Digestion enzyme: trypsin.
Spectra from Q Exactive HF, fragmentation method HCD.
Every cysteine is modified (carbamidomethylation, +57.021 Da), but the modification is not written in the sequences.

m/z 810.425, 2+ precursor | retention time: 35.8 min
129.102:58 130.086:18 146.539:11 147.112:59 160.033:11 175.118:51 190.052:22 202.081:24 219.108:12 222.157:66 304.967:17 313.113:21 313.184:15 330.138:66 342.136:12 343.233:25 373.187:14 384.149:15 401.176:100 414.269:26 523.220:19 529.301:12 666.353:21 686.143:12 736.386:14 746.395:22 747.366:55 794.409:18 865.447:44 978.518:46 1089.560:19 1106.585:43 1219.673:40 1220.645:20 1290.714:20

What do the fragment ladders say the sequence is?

Charge 2+ and m/z 810.425 put the neutral mass of the precursor at 1618.835 Da.

From a start of water plus a proton (19.018), the y ions read from the C-terminal end:
y1 147.112: +128.094 = K
y3 343.233: +196.121 = a gap that fits P + V (order open)
y4 414.269: +71.036 = A
y5 529.301: +115.032 = D
y6 666.353: +137.052 = H
y7 794.409: +128.056 = Q
y8 865.447: +71.038 = A
y9 978.518: +113.071 = L/I
y10 1106.585: +128.067 = Q
y11 1219.673: +113.088 = L/I
y12 1290.714: +71.041 = A
End of the y ladder to MH+: 329.13 = a gap (residues unknown)

b ladder (N-terminus first), start = proton (1.007):
b2 202.081: +201.074 = a gap that fits N + S (order open)
b3 330.138: +128.057 = Q
b4 401.176: +71.038 = A

From these steps alone: [201.074 Da]QALQLAQHDA[196.121 Da]K. Leu and Ile weigh the same, so both are written L.

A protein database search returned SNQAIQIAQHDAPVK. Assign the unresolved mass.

201.074 = SN (calculated 201.075)
196.121 = PV (calculated 196.121)
Its calculated mass is 1618.843 Da, and the precursor gives 1618.835.

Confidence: confident, 99%
Marked peaks: 129.10 y1-H2O, 130.09 y1-NH3, 147.11 y1, 202.08 b2, 313.11 b3-NH3, 313.18 int. QAI, 330.14 b3, 343.23 y3, 384.15 b4-NH3, 401.18 b4, 414.27 y4, 529.30 y5, 666.35 y6, 794.41 y7, 865.45 y8, 978.52 y9, 1089.56 y10-NH3, 1106.59 y10, 1219.67 y11, 1290.71 y12